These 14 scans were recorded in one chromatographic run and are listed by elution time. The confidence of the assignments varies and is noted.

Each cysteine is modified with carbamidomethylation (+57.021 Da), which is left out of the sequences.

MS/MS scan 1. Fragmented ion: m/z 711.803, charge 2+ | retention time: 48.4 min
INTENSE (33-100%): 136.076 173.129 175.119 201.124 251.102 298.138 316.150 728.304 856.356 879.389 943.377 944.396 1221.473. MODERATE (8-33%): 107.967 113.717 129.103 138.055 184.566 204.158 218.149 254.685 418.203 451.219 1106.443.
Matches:
1. ISDYSQYM(+15.99)QDR selected as M+1 (0.99)
Formula: C59H88N16O23S | Share of listed intensity explained: 72% | Species: Physcomitrium patens | Residues whose order the peaks leave open: I1-S2, Y7-M8, Q9-D10
Assigned peaks: 136.076 imm. Y; 943.377 y7; 879.389 y7-64; 316.150 b3; 175.119 y1; 251.102 int. YS; 728.304 y5; 298.138 b3-18; 173.129 a2; 856.356 y6; 201.124 b2; 1221.473 y9; 1106.443 y8; 418.203 y3

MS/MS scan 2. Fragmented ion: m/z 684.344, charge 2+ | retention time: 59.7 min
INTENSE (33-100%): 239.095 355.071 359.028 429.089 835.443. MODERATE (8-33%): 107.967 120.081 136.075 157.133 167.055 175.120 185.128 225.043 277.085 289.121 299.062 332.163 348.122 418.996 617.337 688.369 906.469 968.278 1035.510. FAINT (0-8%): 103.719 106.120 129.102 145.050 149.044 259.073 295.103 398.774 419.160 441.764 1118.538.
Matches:
1. AIM(+15.99)EAFANTNIR selected as M+1 (0.99)
Formula: C58H95N17O19S | Share of listed intensity explained: 30% | Species: Physcomitrium patens | Residues whose order the peaks leave open: A1-I2, N8-I11
Assigned peaks: 835.443 y7; 1035.510 y9; 688.369 y6; 157.133 a2; 906.469 y8; 617.337 y5; 185.128 b2; 175.120 y1; 348.122 int. M(+15.99)EA; 332.163 b3; 120.081 imm. F

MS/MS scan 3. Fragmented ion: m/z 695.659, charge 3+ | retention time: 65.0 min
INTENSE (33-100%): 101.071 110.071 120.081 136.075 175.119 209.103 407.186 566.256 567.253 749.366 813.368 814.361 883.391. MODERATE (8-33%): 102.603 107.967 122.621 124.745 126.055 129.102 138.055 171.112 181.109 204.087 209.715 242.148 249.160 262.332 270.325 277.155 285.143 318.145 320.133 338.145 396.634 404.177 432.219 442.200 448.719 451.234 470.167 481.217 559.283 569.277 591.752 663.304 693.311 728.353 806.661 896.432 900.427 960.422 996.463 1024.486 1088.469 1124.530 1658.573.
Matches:
1. HAEIDPYGIQFPM(+15.99)HAADR selected as M+1 (0.90)
2. HAEIDPYGIQFP(+15.99)MHAADR selected as M+1 (0.05)
These differ only in where the modification sits.
Formula: C92H134N26O28S | Share of listed intensity explained: 74% | Species: Physcomitrium patens | Residues whose order the peaks leave open: H1-A2, Y7-G8, P12-M13, A15-D17
Assigned peaks (best match): 110.071 imm. H; 813.368 y7; 749.366 y7-64; 136.075 imm. Y; 120.081 imm. F; 209.103 b2; 883.391 b8; 566.256 b5; 175.119 y1; 101.071 imm. Q; 407.186 y7(2+); 1024.486 y9-64; 996.463 b9; 896.432 y8-64; 960.422 y8; 569.277 y5; 1124.530 b10; 442.200 b8(2+); 663.304 b6; 318.145 int. PYG; 171.112 int. GI; 432.219 y4; 320.133 b3-18; 338.145 b3; 451.234 b4; 181.109 a2; 285.143 y5(2+); 242.148 int. IQ; 559.283 int. PYGIQ

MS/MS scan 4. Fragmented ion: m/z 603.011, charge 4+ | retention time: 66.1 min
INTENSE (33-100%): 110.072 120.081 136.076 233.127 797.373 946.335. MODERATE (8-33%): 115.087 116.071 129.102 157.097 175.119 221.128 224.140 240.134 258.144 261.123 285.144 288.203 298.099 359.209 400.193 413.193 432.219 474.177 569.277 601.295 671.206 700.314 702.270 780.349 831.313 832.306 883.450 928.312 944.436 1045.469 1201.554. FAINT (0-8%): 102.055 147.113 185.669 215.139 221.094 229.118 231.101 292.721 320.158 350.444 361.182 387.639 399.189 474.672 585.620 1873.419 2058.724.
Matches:
1. FQHCEEDPYGVTFPMHAADR selected as M+2 (0.99)
Formula: C105H147N29O33S2 | Share of listed intensity explained: 73% | Species: Physcomitrium patens | Residues whose order the peaks leave open: F1-H3, C4-E5, P8-Y9, G10-V11, A18-D19
Assigned peaks: 797.373 y7; 120.081 imm. F; 136.076 imm. Y; 946.335 b7; 233.127 int. PY-28; 110.072 imm. H; 175.119 y1; 569.277 y5; 258.144 int. GVT; 129.102 int. GV-28; 944.436 y8; 157.097 int. GV; 700.314 y6; 240.134 int. GVT-18; 432.219 y4; 413.193 b3; 261.123 int. PY; 831.313 b6; 928.312 b7-18; 298.099 int. HC; 285.144 y5(2+); 601.295 y11(2+); 1045.469 y9; 702.270 b5; 780.349 y7-17; 102.055 imm. E; 361.182 y3; 399.189 y7(2+); 320.158 int. YGV; 221.094 int. YG

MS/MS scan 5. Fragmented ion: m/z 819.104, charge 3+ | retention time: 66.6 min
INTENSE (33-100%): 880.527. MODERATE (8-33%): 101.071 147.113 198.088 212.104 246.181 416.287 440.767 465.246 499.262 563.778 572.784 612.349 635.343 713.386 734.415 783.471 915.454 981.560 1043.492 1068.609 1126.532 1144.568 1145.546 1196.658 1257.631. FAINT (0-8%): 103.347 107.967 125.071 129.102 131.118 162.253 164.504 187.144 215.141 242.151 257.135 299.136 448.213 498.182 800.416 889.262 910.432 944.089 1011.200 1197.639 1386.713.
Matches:
1. RGEGVLTSDQTLQSTPGPNVGIVK selected as M+2 (0.95)
Formula: C104H177N31O37 | Share of listed intensity explained: 76% | Species: Physcomitrium patens | Residues whose order the peaks leave open: R1-V5, G17-V20, G21-I22
Assigned peaks: 880.527 y9; 1144.568 b11; 612.349 b6; 1068.609 y11; 1043.492 b10; 783.471 y8; 1126.532 b11-18; 1257.631 b12; 981.560 y10; 101.071 imm. Q; 713.386 b7; 499.262 b5; 416.287 y4; 915.454 b9; 563.778 b11-18(2+); 246.181 y2; 465.246 int. PGPNV; 212.104 int. PN; 440.767 y9(2+); 572.784 b11(2+); 147.113 y1; 1196.658 y12; 800.416 b8; 129.102 y1-18; 187.144 int. LT-28; 215.141 int. LT; 242.151 int. LQ

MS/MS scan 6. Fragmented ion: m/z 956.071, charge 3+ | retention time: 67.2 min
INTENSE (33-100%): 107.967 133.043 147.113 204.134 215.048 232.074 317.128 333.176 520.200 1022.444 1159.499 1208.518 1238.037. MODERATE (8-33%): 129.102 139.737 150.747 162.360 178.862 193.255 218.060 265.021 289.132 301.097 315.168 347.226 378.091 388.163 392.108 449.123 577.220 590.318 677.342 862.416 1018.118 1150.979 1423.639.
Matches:
1. ACCGVGGDYNFNKDVWCGQSGTVEGK selected as M+1 (0.80)
Assigned peaks: 232.074 b2; 317.128 int. CGV; 1159.499 y21(2+); 133.043 imm. C(cam); 1022.444 y10; 333.176 y3; 1208.518 y11; 204.134 y2; 147.113 y1; 218.060 int. CG; 862.416 y9; 378.091 int. CCG; 677.342 y7; 129.102 y1-18; 392.108 b3; 590.318 y6; 315.168 y3-18; 1150.979 y21-17(2+); 449.123 b4

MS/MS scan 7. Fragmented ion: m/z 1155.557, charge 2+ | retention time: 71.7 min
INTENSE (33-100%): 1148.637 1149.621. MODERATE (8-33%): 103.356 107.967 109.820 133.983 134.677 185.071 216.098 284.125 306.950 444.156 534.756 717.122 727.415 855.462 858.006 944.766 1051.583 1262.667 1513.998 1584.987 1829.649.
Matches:
1. SQCPADSVTTNPPVGAPINLDR selected as M+1 (0.75)
2. SQCPADSVTTN(+0.98)PPVGAPINLDR (0.10)
The 1 Da shift has two readings: isotope or deamidation.
Species: Physcomitrium patens
Assigned peaks (best match): 1148.637 y11; 727.415 y6; 216.098 b2; 855.462 y8; 444.156 int. CPAD; 1051.583 y10; 1262.667 y12; 284.125 int. PAD

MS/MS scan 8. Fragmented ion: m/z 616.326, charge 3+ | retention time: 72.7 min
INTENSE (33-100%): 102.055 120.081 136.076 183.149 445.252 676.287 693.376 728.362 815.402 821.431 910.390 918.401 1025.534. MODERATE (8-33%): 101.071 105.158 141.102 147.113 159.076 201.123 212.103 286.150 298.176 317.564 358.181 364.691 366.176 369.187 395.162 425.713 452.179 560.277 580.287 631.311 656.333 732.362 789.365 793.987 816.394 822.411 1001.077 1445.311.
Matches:
1. ERFFIQPLSPADAAQR selected as M+1 (0.99)
Formula: C83H128N24O24 | Share of listed intensity explained: 47% | Species: Physcomitrium patens | Residues whose order the peaks leave open: E1-R2, P7-L8, A13-R16
Assigned peaks: 821.431 b6; 815.402 y8; 728.362 y7; 120.081 imm. F; 693.376 b5; 102.055 a1; 445.252 y4; 1025.534 y10; 560.277 y5; 580.287 b4; 201.123 int. LS; 101.071 imm. Q; 631.311 y6; 298.176 int. PLS; 364.691 y7(2+); 286.150 b2

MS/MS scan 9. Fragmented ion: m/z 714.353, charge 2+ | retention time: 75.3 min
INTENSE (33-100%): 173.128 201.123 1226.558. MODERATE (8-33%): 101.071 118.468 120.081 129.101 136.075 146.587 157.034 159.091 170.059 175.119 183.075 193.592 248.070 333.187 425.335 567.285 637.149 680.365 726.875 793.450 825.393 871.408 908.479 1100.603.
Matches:
1. TVSCADILAYASR selected as M+1 (0.99)
Formula: C60H99N17O21S | Share of listed intensity explained: 56% | Residues whose order the peaks leave open: T1-V2, S3-A5, A9-Y10, A11-S12
Assigned peaks: 173.128 a2; 201.123 b2; 908.479 y8; 680.365 y6; 175.119 y1; 136.075 imm. Y; 567.285 y5; 333.187 y3; 793.450 y7; 248.070 int. SC

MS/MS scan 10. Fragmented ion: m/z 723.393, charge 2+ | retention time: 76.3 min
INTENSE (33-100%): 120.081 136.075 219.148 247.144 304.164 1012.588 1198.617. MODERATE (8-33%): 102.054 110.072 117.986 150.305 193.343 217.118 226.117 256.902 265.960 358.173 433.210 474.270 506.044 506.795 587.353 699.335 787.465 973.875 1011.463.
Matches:
1. FVGEPQSLLIEGR selected as M+1 (0.99)
Formula: C65H105N17O20 | Share of listed intensity explained: 63% | Residues whose order the peaks leave open: F1-V2, P5-Q6, S7-L8, I10-R13
Assigned peaks: 120.081 imm. F; 1012.588 y9; 219.148 a2; 247.144 b2; 304.164 b3; 787.465 y7; 474.270 y4; 433.210 b4; 506.795 y9(2+); 587.353 y5; 102.054 imm. E

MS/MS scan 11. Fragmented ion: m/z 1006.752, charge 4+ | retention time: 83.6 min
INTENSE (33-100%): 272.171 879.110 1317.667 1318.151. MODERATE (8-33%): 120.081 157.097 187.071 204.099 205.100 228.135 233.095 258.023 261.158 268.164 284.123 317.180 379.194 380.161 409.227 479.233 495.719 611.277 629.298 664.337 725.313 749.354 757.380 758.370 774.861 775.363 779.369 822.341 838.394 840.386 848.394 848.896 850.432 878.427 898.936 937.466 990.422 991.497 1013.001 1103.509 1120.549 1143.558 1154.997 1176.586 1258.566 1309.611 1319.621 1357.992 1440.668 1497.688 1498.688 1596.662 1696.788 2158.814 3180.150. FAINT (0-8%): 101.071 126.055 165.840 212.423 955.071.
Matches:
1. TMFVNDNPALATLPGEGAAQN(+0.98)LVTVGPCAINQPHNHPR selected as M+1 (0.90)
Formula: C173H272N52O55S2 | Share of listed intensity explained: 51% | Residues whose order the peaks leave open: T1-M2, N5-N7, P8-A9, A11-L13, P14-E16, G17-Q20, N21-L22, V23-V25, P27-Q32, P33-N35, P37-R38
Assigned peaks: 1318.151 y25(2+); 879.110 y25(3+); 272.171 y2; 233.095 b2; 757.380 y6; 205.100 a2; 990.422 b9; 1498.688 y13+i; 749.354 y13(2+); 120.081 imm. F; 284.123 int. PGE; 1497.688 y13; 380.161 b3; 1309.611 y25-17(2+); 1176.586 y22(2+); 409.227 y3; 898.936 y16(2+); 157.097 int. VG; 187.071 int. GE; 1440.668 y12; 268.164 int. LPG; 822.341 b7; 1013.001 y18(2+); 1103.509 b10; 1258.566 b12-17; 479.233 b4; 379.194 y6(2+); 101.071 imm. Q

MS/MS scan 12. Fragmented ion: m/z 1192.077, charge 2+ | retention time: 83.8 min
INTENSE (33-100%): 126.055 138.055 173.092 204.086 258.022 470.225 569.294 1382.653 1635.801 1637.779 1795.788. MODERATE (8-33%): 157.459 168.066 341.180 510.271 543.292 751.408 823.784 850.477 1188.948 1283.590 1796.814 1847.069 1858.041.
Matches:
1. TAVESVCPGVVSCADVLQYATR selected as M+1 (0.90)
Formula: C100H164N28O35S2 | Share of listed intensity explained: 40% | Species: Physcomitrium patens | Residues whose order the peaks leave open: T1-A2, V3-C7, P8-V10, S12-D15, L17-Q18, Y19-R22
Assigned peaks: 1635.801 y15; 1382.653 y12; 470.225 b5-18; 569.294 b6-18; 173.092 b2; 751.408 y6; 1283.590 y11; 850.477 y7; 510.271 y4

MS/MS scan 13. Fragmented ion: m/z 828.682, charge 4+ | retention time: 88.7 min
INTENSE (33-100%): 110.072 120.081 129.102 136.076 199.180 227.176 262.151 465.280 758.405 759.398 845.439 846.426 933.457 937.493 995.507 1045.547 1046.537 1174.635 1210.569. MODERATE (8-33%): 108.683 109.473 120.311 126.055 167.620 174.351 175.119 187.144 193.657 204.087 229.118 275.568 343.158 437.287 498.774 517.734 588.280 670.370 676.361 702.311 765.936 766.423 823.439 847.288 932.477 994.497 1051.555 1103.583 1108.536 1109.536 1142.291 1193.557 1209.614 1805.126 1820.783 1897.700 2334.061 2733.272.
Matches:
1. IITHPNFN(+0.98)GNTLDNDIMLIKLSSPATLN(+0.98)SR (0.75)
2. IITHPNFNGN(+0.98)TLDNDIMLIKLSSPATLN(+0.98)SR (0.10)
3. IITHPNFNGNTLDNDIMLIKLSSPATLN(+0.98)SR selected as M+1 (0.05)
Species: Sus scrofa
Assigned peaks (best match): 120.081 imm. F; 1046.537 y10; 199.180 a2; 262.151 y2; 1174.635 y11; 465.280 b4; 933.457 y9; 227.176 b2; 937.493 y17(2+); 846.426 y8; 759.398 y7; 110.072 imm. H; 995.507 b9; 1210.569 b11; 766.423 y14(2+); 823.439 b7; 1109.536 b10; 2733.272 y25-17; 437.287 a4; 1193.557 b11-17; 343.158 int. LDN; 1051.555 y19(2+); 676.361 b6; 229.118 int. LD; 175.119 y1

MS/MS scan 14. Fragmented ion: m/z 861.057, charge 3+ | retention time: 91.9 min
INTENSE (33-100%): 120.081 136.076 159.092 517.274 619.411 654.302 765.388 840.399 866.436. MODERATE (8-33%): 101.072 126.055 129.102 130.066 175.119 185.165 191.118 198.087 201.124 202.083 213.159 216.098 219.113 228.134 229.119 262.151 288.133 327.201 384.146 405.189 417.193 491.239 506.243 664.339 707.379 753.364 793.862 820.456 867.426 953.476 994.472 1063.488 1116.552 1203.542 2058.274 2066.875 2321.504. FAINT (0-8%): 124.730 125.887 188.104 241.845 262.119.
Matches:
1. AFWTFGDSLSDTGNSQTTFPSASR selected as M+1 (0.65)
2. AFWTFGDSLSDTGN(+0.98)SQTTFPSASR (0.20)
The 1 Da shift has two readings: isotope or deamidation.
Species: Physcomitrium patens
Assigned peaks (best match): 517.274 y5; 159.092 imm. W; 120.081 imm. F; 866.436 y8; 765.388 y7; 664.339 y6; 219.113 b2; 191.118 a2; 175.119 y1; 288.133 int. WT; 201.124 int. SL; 405.189 b3; 216.098 int. SQ; 202.083 int. NS; 101.072 imm. Q; 262.151 y2; 198.087 int. SQ-18; 506.243 b4; 188.104 int. SQ-28

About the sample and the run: Species listed for the study: Physcomitrium patens and Arabidopsis thaliana. Protease for the digest: trypsin. The instrument in this experiment was Q Exactive.